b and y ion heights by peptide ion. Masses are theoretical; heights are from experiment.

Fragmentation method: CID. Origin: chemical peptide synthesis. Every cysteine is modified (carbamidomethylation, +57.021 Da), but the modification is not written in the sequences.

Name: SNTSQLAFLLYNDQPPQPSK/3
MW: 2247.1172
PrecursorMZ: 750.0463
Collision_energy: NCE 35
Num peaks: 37
230.132 2 y4^2+
234.145 3 y2
303.130 2 b3
327.184 19 y6^2+
331.198 88 y3
390.162 5 b4
391.214 3 y7^2+
459.256 3 y4
505.749 12 y9^2+
518.221 12 b5
556.309 13 y5
587.280 21 y10^2+
631.305 17 b6
643.822 22 y11^2+
653.362 100 y6
700.364 91 y12^2+
702.342 35 b7
773.899 21 y13^2+
781.420 14 y7
809.417 21 y14^2+
849.410 37 b8
865.959 10 y15^2+
896.447 17 y8
929.989 10 y16^2+
962.494 43 b9
973.505 12 y17^2+
1010.490 19 y9
1024.028 20 y18^2+
1075.578 46 b10
1081.050 1 y19^2+
1173.553 6 y10
1238.642 13 b11
1286.638 1 y11
1352.684 6 b12
1467.711 3 b13
1595.770 22 b14
1692.823 1 b15

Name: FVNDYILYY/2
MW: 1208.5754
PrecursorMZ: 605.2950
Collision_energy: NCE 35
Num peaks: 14
182.081 100 y1
247.144 71 b2
345.145 60 y2
361.187 7 b3
476.214 16 b4
571.313 52 y4
639.277 3 b5
734.376 10 y5
752.361 56 b6
849.403 5 y6
865.445 9 b7
963.446 4 y7
1028.509 48 b8
1062.514 5 y8

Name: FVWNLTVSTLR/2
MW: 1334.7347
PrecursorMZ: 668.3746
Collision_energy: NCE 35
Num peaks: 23
247.144 13 b2
288.179 6 y5^2+
288.203 6 y2
389.251 24 y3
395.245 1 y7^2+
433.223 8 b3
452.267 1 y8^2+
476.283 77 y4
545.306 80 y9^2+
547.266 11 b4
575.351 35 y5
594.840 2 y10^2+
660.350 46 b5
676.399 100 y6
761.398 12 b6
789.483 27 y7
860.466 17 b7
903.526 29 y8
947.499 6 b8
1048.546 2 b9
1089.605 61 y9
1161.630 2 b10
1188.674 1 y10

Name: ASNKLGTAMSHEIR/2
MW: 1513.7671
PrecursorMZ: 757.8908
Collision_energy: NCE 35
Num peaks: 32
273.119 2 b3
288.203 9 y2
372.206 1 b8^2+
401.214 7 b4
417.246 4 y3
422.211 1 y7^2+
481.242 1 b10^2+
501.245 1 y9^2+
514.298 26 b5
554.305 10 y4
557.787 2 y10^2+
571.320 7 b6
614.293 1 b12^2+
621.835 14 y11^2+
641.337 17 y5
670.835 3 b13^2+
672.367 6 b7
678.856 13 y12^2+
722.372 7 y13^2+
743.405 6 b8
772.377 17 y6
843.414 23 y7
874.445 5 b9
944.462 17 y8
961.477 3 b10
1001.483 100 y9
1098.536 3 b11
1114.567 53 y10
1227.579 14 b12
1242.662 1 y11
1340.663 5 b13
1356.705 1 y12

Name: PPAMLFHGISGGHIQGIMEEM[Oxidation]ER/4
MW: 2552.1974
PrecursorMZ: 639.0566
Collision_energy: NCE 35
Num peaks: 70
195.113 2 b2
226.102 1 y3^2+
266.150 2 b3
304.162 3 y2
355.145 5 y5^2+
397.190 2 b4
397.705 29 b7^2+
420.665 6 y6^2+
426.215 33 b8^2+
434.885 14 b13^3+
451.197 4 y3
463.548 3 y11^3+
472.580 17 b14^3+
477.207 2 y7^2+
482.555 14 y12^3+
482.757 14 b9^2+
501.562 8 y13^3+
505.718 10 y8^2+
510.274 12 b5
515.266 53 b15^3+
526.273 17 b10^2+
530.573 11 y14^3+
534.273 78 b16^3+
554.784 8 b11^2+
568.268 6 y15^3+
569.747 9 y9^2+
571.968 24 b17^3+
580.240 15 y4
583.295 24 b12^2+
587.275 9 y16^3+
615.648 16 b18^3+
626.289 49 y10^2+
632.961 14 y17^3+
651.824 46 b13^2+
657.343 25 b6
658.662 12 b19^3+
701.677 2 b20^3+
708.366 25 b14^2+
709.282 18 y5
719.679 4 y19^3+
750.688 9 b21^3+
751.840 19 y13^2+
763.359 14 y20^3+
772.396 9 b15^2+
787.038 18 y21^3+
793.703 7 b22^3+
794.402 10 b7
795.356 48 y14^2+
800.906 18 b16^2+
819.389 100 y22^3+
840.323 37 y6
851.423 21 b8
851.898 21 y15^2+
857.448 19 b17^2+
880.409 85 y16^2+
922.969 6 b18^2+
948.938 3 y17^2+
953.407 13 y7
964.507 9 b9
1010.428 32 y8
1022.472 5 y18^2+
1051.539 3 b10
1052.011 3 b20^2+
1108.561 4 b11
1138.487 10 y9
1144.535 2 y20^2+
1165.582 2 b12
1251.571 3 y10
1388.630 1 y11
1415.725 1 b14

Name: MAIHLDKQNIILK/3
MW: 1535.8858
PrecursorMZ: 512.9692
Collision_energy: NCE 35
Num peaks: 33
147.113 4 y1
187.144 2 y3^2+
203.085 14 b2
227.118 10 b4^2+
260.197 13 y2
316.169 9 b3
341.173 12 b6^2+
364.737 14 y6^2+
373.281 39 y3
405.221 14 b7^2+
453.228 20 b4
469.250 73 b8^2+
486.298 44 y8^2+
486.365 44 y4
526.271 5 b9^2+
542.840 30 y9^2+
566.312 8 b5
582.813 8 b10^2+
600.408 19 y5
611.369 71 y10^2+
639.355 55 b11^2+
667.911 99 y11^2+
681.339 20 b6
695.897 23 b12^2+
703.430 100 y12^2+
728.466 14 y6
809.434 12 b7
856.561 6 y7
937.492 2 b8
971.588 2 y8
1051.535 1 b9
1084.672 3 y9
1277.703 1 b11

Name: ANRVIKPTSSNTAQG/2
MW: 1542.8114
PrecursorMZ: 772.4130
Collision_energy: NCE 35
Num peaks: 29
342.188 7 b3
376.183 1 y4
390.248 1 b7^2+
441.257 7 b4
484.288 1 b9^2+
490.226 1 y5
527.804 1 b10^2+
552.288 1 y11^2+
554.341 54 b5
577.258 3 y6
584.825 2 b11^2+
635.349 5 b12^2+
664.290 3 y7
670.868 14 b13^2+
682.436 100 b6
734.897 26 b14^2+
736.894 2 y14^2+
765.337 1 y8
779.489 1 b7
862.390 69 y9
880.536 2 b8
967.568 5 b9
990.485 23 y10
1054.600 3 b10
1103.569 3 y11
1168.643 3 b11
1202.638 4 y12
1269.691 2 b12
1340.728 6 b13

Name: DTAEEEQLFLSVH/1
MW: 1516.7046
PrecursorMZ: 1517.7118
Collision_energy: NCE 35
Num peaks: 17
455.261 12 y4
546.204 12 b5
602.330 44 y5
675.247 20 b6
715.414 31 y6
803.305 36 b7
843.472 35 y7
916.389 94 b8
972.515 33 y8
1063.458 100 b9
1101.557 9 y9
1176.542 60 b10
1230.600 11 y10
1263.574 16 b11
1301.637 9 y11
1362.642 5 b12
1402.685 13 y12

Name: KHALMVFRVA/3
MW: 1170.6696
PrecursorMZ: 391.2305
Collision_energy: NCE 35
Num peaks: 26
133.584 1 b2^2+
169.103 1 b3^2+
189.123 1 y2
225.645 4 b4^2+
246.650 11 y4^2+
266.161 2 b2
291.165 17 b5^2+
296.184 19 y5^2+
337.198 4 b3
340.699 51 b6^2+
345.224 12 y3
361.705 20 y6^2+
414.233 3 b7^2+
418.247 1 y7^2+
450.282 12 b4
492.284 100 b8^2+
492.293 100 y4
522.295 2 y9^2+
541.818 4 b9^2+
581.323 19 b5
591.361 48 y5
680.391 3 b6
722.402 6 y6
827.460 1 b7
835.486 1 y7
906.523 1 y8

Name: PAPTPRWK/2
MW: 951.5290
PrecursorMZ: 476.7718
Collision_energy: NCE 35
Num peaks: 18
147.113 2 y1
169.097 8 b2
266.150 1 b3
293.677 1 y4^2+
333.192 1 y2
344.200 1 y5^2+
367.198 2 b4
392.727 100 y6^2+
403.719 1 b7^2+
428.245 10 y7^2+
464.250 1 b5
489.293 1 y3
586.346 9 y4
620.352 1 b6
687.394 2 y5
784.446 37 y6
806.431 4 b7
855.484 1 y7

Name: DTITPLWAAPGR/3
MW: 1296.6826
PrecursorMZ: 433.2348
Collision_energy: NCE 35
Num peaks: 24
165.100 14 y3^2+
175.119 13 y1
200.619 9 y4^2+
217.082 28 b2
232.140 5 y2
236.137 8 y5^2+
329.177 100 y6^2+
329.193 100 y3
330.166 13 b3
385.719 10 y7^2+
400.230 34 y4
434.245 1 y8^2+
471.267 24 y5
484.769 2 y9^2+
528.266 7 b5
541.311 10 y10^2+
641.350 3 b6
657.347 2 y6
770.431 1 y7
827.430 4 b7
867.484 1 y8
898.467 5 b8
968.531 1 y9
969.504 3 b9

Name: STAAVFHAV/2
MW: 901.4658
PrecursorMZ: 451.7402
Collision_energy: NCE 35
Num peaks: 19
189.087 31 b2
189.123 31 y2
260.124 11 b3
322.182 1 y6^2+
326.182 10 y3
331.161 29 b4
357.682 11 b7^2+
357.700 11 y7^2+
393.201 5 b8^2+
408.224 2 y8^2+
430.230 52 b5
473.251 90 y4
572.319 56 y5
577.298 5 b6
643.356 42 y6
714.357 100 b7
714.393 100 y7
785.394 6 b8
815.441 1 y8